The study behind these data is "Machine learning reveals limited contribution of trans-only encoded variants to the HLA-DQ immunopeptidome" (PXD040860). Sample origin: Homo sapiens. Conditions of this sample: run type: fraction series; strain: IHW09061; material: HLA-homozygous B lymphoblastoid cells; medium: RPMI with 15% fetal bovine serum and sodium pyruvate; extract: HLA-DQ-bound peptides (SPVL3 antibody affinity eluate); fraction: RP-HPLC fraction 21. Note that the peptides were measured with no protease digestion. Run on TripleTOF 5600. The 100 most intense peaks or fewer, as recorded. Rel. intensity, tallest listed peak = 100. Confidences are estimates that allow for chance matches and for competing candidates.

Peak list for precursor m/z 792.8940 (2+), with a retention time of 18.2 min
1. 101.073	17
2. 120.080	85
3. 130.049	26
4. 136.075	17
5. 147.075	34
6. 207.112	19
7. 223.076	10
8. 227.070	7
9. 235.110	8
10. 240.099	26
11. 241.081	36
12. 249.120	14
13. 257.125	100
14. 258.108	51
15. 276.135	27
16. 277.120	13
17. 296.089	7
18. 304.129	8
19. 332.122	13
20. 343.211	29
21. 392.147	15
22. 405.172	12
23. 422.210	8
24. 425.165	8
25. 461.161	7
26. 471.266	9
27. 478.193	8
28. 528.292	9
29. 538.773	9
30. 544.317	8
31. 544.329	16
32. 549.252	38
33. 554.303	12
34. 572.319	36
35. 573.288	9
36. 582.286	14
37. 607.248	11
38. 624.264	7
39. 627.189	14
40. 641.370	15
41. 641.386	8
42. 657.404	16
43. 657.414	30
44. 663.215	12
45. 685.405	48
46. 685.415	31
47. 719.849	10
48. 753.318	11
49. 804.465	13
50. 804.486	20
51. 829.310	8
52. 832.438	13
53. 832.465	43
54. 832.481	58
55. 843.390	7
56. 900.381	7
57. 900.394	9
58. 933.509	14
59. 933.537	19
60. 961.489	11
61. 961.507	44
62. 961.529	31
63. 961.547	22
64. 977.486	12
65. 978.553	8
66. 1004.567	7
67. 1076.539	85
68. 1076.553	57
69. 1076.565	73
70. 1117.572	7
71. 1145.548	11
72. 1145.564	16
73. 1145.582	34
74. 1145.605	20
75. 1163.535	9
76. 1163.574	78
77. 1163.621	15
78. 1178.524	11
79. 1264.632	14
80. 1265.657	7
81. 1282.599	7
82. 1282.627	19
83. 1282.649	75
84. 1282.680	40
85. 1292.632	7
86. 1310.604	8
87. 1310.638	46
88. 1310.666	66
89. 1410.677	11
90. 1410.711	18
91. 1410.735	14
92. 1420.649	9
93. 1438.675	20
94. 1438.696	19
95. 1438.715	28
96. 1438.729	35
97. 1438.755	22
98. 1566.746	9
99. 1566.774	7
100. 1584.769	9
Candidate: VSRQTLFEDSFQQ
P(correct): 99%
Monoisotopic mass: 1583.7580 Da
Precursor mass error: +9.8 ppm
Explained intensity: 48%
Bonds covered: 10 of 12
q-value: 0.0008
Measured neutral mass: 1583.773 Da
Interpreted peaks:
mz,ion
147.075,y1+
422.210,y3+
624.264,y5+
753.318,y6+
900.381,y7+
343.211,b3+
471.266,b4+
572.319,b5+
685.405,b6+
832.465,b7+
961.507,b8+
1076.539,b9+
538.773,b9++
1163.574,b10+
582.286,b10++
1310.638,b11+
1438.696,b12+
719.849,b12++
130.049,y1-NH3+
257.125,y2-H2O+
258.108,y2-NH3+
405.172,y3-NH3+
607.248,y5-NH3+
554.303,b5-H2O+
1145.564,b10-H2O+
573.288,b10-H2O++
1292.632,b11-H2O+
1420.649,b12-H2O+
544.317,a5+
657.404,a6+
804.465,a7+
933.509,a8+
1282.649,a11+
1410.711,a12+
1584.769,precursor+
392.147,FED internal
478.193,DSFQ internal
101.073,imm(Q)
120.080,imm(F)